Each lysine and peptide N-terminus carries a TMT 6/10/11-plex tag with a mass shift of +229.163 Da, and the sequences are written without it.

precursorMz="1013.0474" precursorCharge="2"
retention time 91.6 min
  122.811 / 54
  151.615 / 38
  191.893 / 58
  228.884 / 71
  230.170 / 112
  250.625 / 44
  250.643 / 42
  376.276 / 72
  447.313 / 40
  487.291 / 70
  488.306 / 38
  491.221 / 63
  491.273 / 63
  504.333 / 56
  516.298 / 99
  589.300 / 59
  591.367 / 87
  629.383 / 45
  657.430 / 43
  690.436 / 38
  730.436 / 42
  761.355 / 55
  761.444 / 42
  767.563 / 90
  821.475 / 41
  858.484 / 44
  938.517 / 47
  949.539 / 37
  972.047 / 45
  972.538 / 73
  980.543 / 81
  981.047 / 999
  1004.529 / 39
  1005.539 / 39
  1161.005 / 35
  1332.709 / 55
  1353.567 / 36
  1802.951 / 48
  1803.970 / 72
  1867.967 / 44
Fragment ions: 981.047 is prec-CH4SO(2+) | 230.170 is intact tag | 516.298 is b3 | 591.367 is y4 | 376.276 is y1 | 504.333 is y3 | 1332.709 is y11-CH4SO | 629.383 is b4 | 858.484 is b6 | 730.436 is b5 | 821.475 is y6 | 447.313 is y2 | 1004.529 is prec-NH3(2+) | 690.436 is y5 | 488.306 is a3 | 949.539 is y7
Top candidate: TGQITQAM(+15.99)QMVSGAK (99%)
PTMs: oxidation on M8 | Elemental formula: C79[13C]8H151N21[15N]2O27S2 | Calculated monoisotopic mass: 2024.0800 Da | Precursor mass error: +0.1 ppm | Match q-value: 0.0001 | Taxon: Lacticaseibacillus rhamnosus | Observed mass: 2024.080 Da | Residues whose order the peaks leave open: T1-Q3, A7-M8

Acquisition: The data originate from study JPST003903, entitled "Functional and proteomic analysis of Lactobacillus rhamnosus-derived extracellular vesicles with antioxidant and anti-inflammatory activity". Sample from Lacticaseibacillus rhamnosus. The study compares the proteomes of naturally secreted extracellular vesicles (EVs) and artificially generated cell-derived vesicles (CDVs) from a water kefir isolate of Lactobacillus rhamnosus. The vesicle types were also compared in antioxidant and anti-inflammatory cell assays. Six samples were TMT 6-plex labelled and pooled into one LC-MS/MS run. Sample conditions: strain: BS-Pro-8 (KCTC 15876BP); material: bacterial vesicles (extracellular vesicles and cell-derived vesicles, pooled); method: TMT 6-plex, nano-LC C18, Orbitrap Exploris 480; tmt channels: extracellular vesicles and cell-derived vesicles. Proteolysis was carried out with trypsin. Fragmentation mode: HCD.